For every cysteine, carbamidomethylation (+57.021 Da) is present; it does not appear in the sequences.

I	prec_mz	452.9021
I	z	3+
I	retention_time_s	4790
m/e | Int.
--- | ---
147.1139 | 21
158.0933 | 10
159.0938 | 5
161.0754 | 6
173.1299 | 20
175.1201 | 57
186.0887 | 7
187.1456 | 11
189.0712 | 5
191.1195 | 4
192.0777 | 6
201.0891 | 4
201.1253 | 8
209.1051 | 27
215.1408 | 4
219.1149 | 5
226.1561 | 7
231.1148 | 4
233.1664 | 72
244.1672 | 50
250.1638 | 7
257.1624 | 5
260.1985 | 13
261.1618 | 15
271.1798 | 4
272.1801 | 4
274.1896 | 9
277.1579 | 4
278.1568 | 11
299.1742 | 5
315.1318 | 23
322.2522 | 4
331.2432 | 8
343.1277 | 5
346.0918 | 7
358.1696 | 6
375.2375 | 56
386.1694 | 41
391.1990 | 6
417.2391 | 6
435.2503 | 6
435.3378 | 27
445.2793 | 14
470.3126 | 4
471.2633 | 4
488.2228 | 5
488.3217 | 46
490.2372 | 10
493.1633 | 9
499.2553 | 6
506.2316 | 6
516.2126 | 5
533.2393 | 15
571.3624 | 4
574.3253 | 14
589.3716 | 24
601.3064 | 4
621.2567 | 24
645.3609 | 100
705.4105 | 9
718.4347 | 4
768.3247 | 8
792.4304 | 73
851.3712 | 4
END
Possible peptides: {"KFN[Deamidated]DDFTLTVR": "80%"}
What each peak is: 158.0933 (y1-NH3), 175.1201 (y1), 257.1624 (y2-NH3), 274.1896 (y2), 346.0918 (internal-N[Deamidated]DD), 375.2375 (y3), 391.1990 (b3), 470.3126 (y4-H2O), 488.2228 (b4-H2O), 488.3217 (y4), 493.1633 (internal-FN[Deamidated]DD), 506.2316 (b4), 571.3624 (y5-H2O), 589.3716 (y5), 621.2567 (b5), 718.4347 (y6-H2O), 768.3247 (b6), 851.3712 (b7-H2O)

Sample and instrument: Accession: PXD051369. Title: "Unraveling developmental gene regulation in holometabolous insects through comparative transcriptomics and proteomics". The analysed material came from Bombyx mori. Sample details: material: whole animal; time: egg, freshly laid (white); stage: egg. Peptides were produced with trypsin as the protease. Peptides were fragmented with HCD and the spectra were recorded on Orbitrap Exploris 480.